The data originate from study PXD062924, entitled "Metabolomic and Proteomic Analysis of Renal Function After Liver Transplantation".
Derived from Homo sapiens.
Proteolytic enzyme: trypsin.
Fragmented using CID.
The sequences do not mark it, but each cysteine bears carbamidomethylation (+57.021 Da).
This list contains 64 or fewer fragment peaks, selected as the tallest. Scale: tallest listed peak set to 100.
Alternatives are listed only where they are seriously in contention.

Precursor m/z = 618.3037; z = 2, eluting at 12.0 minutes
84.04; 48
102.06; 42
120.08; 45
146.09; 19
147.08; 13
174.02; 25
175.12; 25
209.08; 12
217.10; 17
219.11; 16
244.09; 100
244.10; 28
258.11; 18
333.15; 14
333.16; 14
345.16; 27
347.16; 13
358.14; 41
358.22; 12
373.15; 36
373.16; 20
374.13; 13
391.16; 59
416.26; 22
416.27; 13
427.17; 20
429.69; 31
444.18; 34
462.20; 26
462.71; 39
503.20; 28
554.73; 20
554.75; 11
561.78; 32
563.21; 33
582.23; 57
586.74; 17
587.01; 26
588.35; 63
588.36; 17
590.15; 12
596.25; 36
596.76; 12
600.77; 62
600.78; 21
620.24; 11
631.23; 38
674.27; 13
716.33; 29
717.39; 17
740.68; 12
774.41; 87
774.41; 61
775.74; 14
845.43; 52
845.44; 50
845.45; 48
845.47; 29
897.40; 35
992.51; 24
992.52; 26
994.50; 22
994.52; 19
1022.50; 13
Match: ENFAGEATLQR (99%)
Modifications: none | Mass error: -1.1 ppm | Matched intensity: 39% | Bond coverage: 7 of 10 | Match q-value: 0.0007
Peaks accounted for:
84.04: imm E-H2O
102.06: a(1)
120.08: imm F
175.12: y(1)
244.09: b(2)
333.15: NFA internal
373.15: b(3)-H2O
374.13: b(3)-NH3
391.16: b(3)
416.26: y(3)
444.18: b(4)-H2O
462.20: b(4)
588.35: y(5)
631.23: b(6)-NH3
717.39: y(6)
774.41: y(7)
845.45: y(8)
992.51: y(9)